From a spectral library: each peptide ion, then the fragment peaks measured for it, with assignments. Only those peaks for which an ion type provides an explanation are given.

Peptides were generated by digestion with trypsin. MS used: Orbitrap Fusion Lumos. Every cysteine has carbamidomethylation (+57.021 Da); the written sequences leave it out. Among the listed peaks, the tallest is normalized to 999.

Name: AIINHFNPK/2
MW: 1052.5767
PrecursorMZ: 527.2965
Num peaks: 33
110.071 79 imm H
129.102 116 y(1)-H2O
130.086 26 y(1)-NH3
147.113 100 y(1)
157.133 888 a(2)
185.128 355 b(2)
199.180 180 internal-II-CO
226.155 108 y(2)-H2O
227.175 66 internal-II
228.134 55 internal-IN
244.165 346 y(2)
252.109 84 internal-NH
285.132 33 internal-HF
298.211 70 b(3)
341.179 85 y(3)-NH3
358.207 193 y(3)
365.192 103 internal-INH
399.177 182 internal-NHF
505.276 229 y(4)
512.263 61 internal-INHF
513.218 149 internal-NHFN
518.784 46 precursor-NH3++
521.318 61 a(5)
549.309 68 b(5)
642.335 426 y(5)
696.378 98 b(6)
739.350 101 y(6)-NH3
756.377 807 y(6)
793.400 45 b(7)-NH3
810.421 158 b(7)
852.436 324 y(7)-NH3
869.462 999 y(7)
982.550 124 y(8)
Probability correct: 99%

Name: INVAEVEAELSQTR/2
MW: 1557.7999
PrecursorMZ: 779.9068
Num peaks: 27
171.112 66 internal-VA
175.119 93 y(1)
186.123 97 internal-NV-CO
200.139 61 a(2)
201.086 73 internal-AE
211.108 100 b(2)-NH3
214.118 128 internal-NV
228.134 955 b(2)
276.168 50 y(2)
285.155 90 internal-NVA
300.152 137 internal-VAE
327.202 356 b(3)
398.240 48 b(4)
404.222 55 y(3)
414.197 122 internal-NVAE
491.256 155 y(4)
527.288 50 b(5)
604.341 214 y(5)
733.375 229 y(6)
804.420 566 y(7)
915.454 71 y(8)-H2O
933.462 730 y(8)
1032.529 771 y(9)
1143.555 77 y(10)-H2O
1161.568 574 y(10)
1232.610 999 y(11)
1331.672 223 y(12)
Probability correct: 99%

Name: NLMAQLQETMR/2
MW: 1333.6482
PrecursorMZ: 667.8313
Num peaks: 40
101.071 33 imm Q
104.053 136 imm M
158.092 11 y(1)-NH3
175.091 27 internal-MA-CO
175.119 76 y(1)
200.103 41 internal-AQ
200.139 773 a(2)
203.084 25 internal-MA
211.107 18 b(2)-NH3
214.155 10 internal-QL-CO
217.137 23 internal-LM-CO
228.134 353 b(2)
242.150 19 internal-QL
245.132 18 internal-LM
306.159 37 y(2)
331.143 59 internal-MAQ
331.181 15 a(3)
341.164 16 b(3)-H2O
342.148 46 b(3)-NH3
359.175 248 b(3)
407.206 102 y(3)
413.186 13 b(4)-NH3
430.210 42 b(4)
518.243 15 y(4)-H2O
536.249 131 y(4)
541.240 16 b(5)-NH3
558.268 25 b(5)
646.299 20 y(5)-H2O
647.279 41 y(5)-NH3
664.307 279 y(5)
671.348 17 b(6)
777.391 402 y(6)
887.438 82 y(7)-H2O
888.422 108 y(7)-NH3
905.450 444 y(7)
958.473 19 y(8)-H2O
959.464 112 y(8)-NH3
976.486 999 y(8)
1090.501 38 y(9)-NH3
1107.526 895 y(9)
Probability correct: 99%

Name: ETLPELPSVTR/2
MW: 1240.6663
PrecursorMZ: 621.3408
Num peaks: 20
167.081 10 internal-PS-H2O
175.119 25 y(1)
185.092 30 internal-PS
199.107 53 internal-PE-CO
203.102 34 a(2)
213.087 186 b(2)-H2O
227.102 206 internal-PE
231.097 61 b(2)
280.164 28 y(5)++
326.171 67 b(3)-H2O
340.186 108 internal-LPE
440.747 19 y(8)-H2O++
462.265 17 y(4)
542.293 26 y(5)-NH3
559.319 441 y(5)
672.402 240 y(6)
783.430 10 y(7)-H2O
801.444 123 y(7)
898.497 999 y(8)
1011.581 40 y(9)
Probability correct: 99%